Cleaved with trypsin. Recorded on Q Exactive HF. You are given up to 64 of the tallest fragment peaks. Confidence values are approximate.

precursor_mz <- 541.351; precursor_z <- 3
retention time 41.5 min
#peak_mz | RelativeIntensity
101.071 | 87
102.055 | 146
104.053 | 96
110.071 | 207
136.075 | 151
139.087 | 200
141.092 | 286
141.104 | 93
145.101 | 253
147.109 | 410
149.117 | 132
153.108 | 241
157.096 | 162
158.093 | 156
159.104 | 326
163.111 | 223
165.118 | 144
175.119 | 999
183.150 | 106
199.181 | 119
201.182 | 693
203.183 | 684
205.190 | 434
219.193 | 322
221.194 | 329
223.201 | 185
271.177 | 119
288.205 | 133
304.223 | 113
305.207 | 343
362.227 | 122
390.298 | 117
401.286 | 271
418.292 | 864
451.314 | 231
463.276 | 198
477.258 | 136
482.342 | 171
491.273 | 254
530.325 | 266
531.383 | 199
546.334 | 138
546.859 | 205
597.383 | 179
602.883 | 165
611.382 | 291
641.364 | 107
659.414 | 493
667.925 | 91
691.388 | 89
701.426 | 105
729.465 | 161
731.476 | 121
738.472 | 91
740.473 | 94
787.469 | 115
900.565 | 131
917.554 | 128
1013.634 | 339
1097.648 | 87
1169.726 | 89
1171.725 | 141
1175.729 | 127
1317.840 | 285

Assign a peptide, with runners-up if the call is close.
(+304.21)-LIK(+304.21)EELIR (99%)

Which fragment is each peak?
175.119 (y1), 288.205 (y2), 401.286 (y3), 530.325 (y4), 546.334 (y6²⁺), 602.883 (y7²⁺), 418.292 (b1), 531.383 (b2), 482.342 (b3²⁺), 546.859 (b4²⁺), 611.382 (b5²⁺), 667.925 (b6²⁺), 158.093 (y1-NH3), 271.177 (y2-NH3), 641.364 (y5-H2O), 1317.840 (b6-NH3), 659.414 (b6-NH3²⁺), 390.298 (a1), 691.388 (internal-K(+304.21)EE), 102.055 (E immonium)

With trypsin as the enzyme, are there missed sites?
Missed cleavage count: 1; located after K3.

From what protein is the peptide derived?
Probable ATP-dependent RNA helicase DDX46 (DDX46, A0A452G5M9), residues 1009 to 1016.

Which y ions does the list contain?
y1, y2, y3, y4, y6 and y7.

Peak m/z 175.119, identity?
What appears at m/z 175.119 is y1, namely the last residue (R), charge 1+.